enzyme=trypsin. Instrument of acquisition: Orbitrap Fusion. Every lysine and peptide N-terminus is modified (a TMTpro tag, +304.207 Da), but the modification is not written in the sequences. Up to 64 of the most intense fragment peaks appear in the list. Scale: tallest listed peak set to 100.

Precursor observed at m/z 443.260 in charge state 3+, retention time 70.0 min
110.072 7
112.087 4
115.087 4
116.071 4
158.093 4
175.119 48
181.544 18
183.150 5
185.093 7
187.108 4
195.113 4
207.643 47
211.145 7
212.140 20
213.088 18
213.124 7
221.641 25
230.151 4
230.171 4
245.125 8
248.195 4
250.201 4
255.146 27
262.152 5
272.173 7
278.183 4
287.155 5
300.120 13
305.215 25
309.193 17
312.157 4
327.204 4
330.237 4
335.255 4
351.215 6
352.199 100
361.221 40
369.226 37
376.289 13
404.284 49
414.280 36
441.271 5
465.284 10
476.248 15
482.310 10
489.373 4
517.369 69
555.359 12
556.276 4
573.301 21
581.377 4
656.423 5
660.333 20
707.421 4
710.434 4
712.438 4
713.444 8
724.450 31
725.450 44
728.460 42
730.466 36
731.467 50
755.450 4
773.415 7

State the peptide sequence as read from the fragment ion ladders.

Charge 3+ and m/z 443.260 put the neutral mass of the precursor at 1326.758 Da.

Series: y; read from: C-terminus; start: water plus a proton (19.018):
y1 175.119: +156.101 = R
y2 262.152: +87.033 = S
y3 361.221: +99.069 = V
y4 476.248: +115.027 = D
y5 573.301: +97.053 = P
y6 660.333: +87.032 = S
y7 773.415: +113.082 = L/I
MH+ - last y ion: 554.35 = perhaps H + L/I, after taking off the terminal +304.21 (order unknown)

From these steps alone: (554.35 Da)LSPDVSR. Any L could be I.

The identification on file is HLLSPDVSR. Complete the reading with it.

554.35 = (tmtpro)-HL (calculated 554.350)
Peptide mass: 1326.758 Da (calculated).

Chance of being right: 99%
Peaks accounted for:
  110.07 Imm-H
  112.09 Imm-R-17
  158.09 y1-17
  175.12 y1
  221.64 b1(2+)
  245.13 y2-17
  262.15 y2
  278.18 b2(2+)
  287.16 y5(2+)
  300.12 internal-SPD
  305.22 intact tag
  312.16 internal-PDV
  361.22 y3
  414.28 a1
  476.25 y4
  555.36 b2
  556.28 y5-17
  573.30 y5
  660.33 y6
  773.42 y7